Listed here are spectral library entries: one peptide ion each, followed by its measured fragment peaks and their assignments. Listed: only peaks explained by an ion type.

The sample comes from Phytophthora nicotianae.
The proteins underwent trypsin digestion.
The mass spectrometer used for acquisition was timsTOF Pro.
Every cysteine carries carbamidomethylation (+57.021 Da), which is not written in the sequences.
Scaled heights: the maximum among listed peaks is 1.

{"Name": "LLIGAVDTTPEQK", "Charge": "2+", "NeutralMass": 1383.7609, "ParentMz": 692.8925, "masses": [227.178, 340.259, 355.237, 468.323, 483.263, 501.275, 567.391, 602.314, 682.414, 703.367, 818.394, 866.505, 917.463, 988.500, 1027.522, 1045.522, 1158.605, 1271.701, 1384.771], "heights": [0.03, 0.03, 0.03, 0.07, 0.02, 0.32, 0.03, 0.07, 0.05, 0.10, 0.55, 0.04, 0.46, 0.26, 0.03, 1.00, 0.86, 0.06, 0.52], "ann": ["b(2)", "b(3)", "LIGA internal", "b(5)", "y(4)-H2O", "y(4)", "b(6)", "y(5)", "b(7)", "y(6)", "y(7)", "b(9)-H2O", "y(8)", "y(9)", "y(10)-H2O", "y(10)", "y(11)", "y(12)", "p"]}
Est. probability: 0.99

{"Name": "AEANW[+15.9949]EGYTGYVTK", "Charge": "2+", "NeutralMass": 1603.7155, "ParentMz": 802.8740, "masses": [248.160, 347.229, 386.171, 510.298, 517.205, 567.317, 571.223, 668.364, 700.263, 717.287, 831.426, 888.451, 920.342, 999.471, 1017.488, 1201.559, 1219.571, 1315.577, 1333.598, 1387.618, 1404.663, 1533.684, 1604.734], "heights": [0.03, 0.04, 0.13, 0.03, 0.05, 0.08, 0.05, 0.21, 0.08, 0.12, 0.12, 0.45, 0.06, 0.04, 0.36, 1.00, 0.21, 0.36, 0.16, 0.15, 0.23, 0.08, 0.79], "ann": ["y(2)", "y(3)", "b(4)", "y(4)", "EANW[+15.9949] internal", "y(5)", "b(5)-NH3", "y(6)", "b(6)-NH3", "b(6)", "y(7)", "y(8)", "b(8)-NH3", "y(9)-H2O", "y(9)", "y(10)-H2O", "y(10)", "y(11)-H2O", "y(11)", "y(12)-NH3", "y(12)", "y(13)", "p"]}
Est. probability: 0.90

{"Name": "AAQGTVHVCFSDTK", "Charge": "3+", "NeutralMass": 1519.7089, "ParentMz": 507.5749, "masses": [428.704, 488.226, 597.293, 616.796, 681.315, 716.843, 757.324, 856.389, 993.464, 1250.582, 1360.621, 1378.650, 1449.661], "heights": [0.04, 0.03, 0.04, 0.03, 0.70, 0.07, 0.13, 0.02, 0.03, 1.00, 0.13, 0.50, 0.07], "ann": ["y(7) 2+", "y(8)-H2O 2+", "y(5)", "y(11)-H2O 2+", "y(12)-NH3 2+", "y(13)-NH3 2+", "y(6)", "y(7)", "y(8)", "y(11)", "y(12)-H2O", "y(12)", "y(13)"]}
Est. probability: 0.90